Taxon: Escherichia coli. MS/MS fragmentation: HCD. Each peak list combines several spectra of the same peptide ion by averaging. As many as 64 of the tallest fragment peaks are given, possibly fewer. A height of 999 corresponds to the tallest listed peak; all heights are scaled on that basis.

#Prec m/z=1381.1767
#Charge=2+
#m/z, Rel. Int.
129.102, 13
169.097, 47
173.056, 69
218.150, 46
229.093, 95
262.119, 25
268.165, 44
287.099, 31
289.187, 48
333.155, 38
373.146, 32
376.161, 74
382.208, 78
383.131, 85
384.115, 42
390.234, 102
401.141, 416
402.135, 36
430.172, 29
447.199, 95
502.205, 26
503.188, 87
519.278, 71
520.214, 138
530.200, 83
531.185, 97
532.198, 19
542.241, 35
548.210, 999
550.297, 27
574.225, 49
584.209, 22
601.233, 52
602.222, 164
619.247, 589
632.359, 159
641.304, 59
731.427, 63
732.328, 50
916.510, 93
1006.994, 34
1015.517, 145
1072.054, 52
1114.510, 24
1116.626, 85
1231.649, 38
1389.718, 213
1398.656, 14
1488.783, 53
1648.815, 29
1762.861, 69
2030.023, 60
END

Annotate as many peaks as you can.
548.21 b4, 619.25 b5, 401.14 b3, 1389.72 y14, 602.22 b5-NH3, 632.36 y6, 1015.52 y20++, 520.21 a4, 390.23 y4, 531.19 b4-NH3, 229.09 int. NN, 447.20 int. NNFA, 916.51 y9, 1116.63 y11, 383.13 b3-H2O, 530.20 b4-H2O, 382.21 int. PAVN, 376.16 int. NNF, 519.28 y5, 173.06 b1, 1762.86 y17, 731.43 y7, 2030.02 y20, 641.30 int. PAVNC[+57.0215]V, 1488.78 y15, 1072.05 y21++, 601.23 b5-H2O, 732.33 b6, 289.19 y3, 169.10 int. PA, 218.15 y2, 268.17 int. PAV, 384.12 b3-NH3, 333.16 int. NFA, 1231.65 y12, 542.24 int. PAVNC[+57.0215], 1006.99 y20-NH3++, 373.15 a3, 287.10 b2, 1648.82 y16, 262.12 int. NF, 129.10 y1-H2O

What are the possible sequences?
[+43.0058]-ENNFALPAVNC[+57.0215]VGTDSINAVLETAAK
Confidence in the match: 0.99
Not ruled out: none close

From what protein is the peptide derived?
Fructose-bisphosphate aldolase class 2 (fbaA, P0AB71), residues 27 to 52.

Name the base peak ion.
m/z 548.210: b4, the first 4 residues (ENNF), charge 1+.

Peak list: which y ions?
y2, y3, y4, y5, y6, y7, y9, y11, y12, y14, y15, y16, y17, y20 and y21.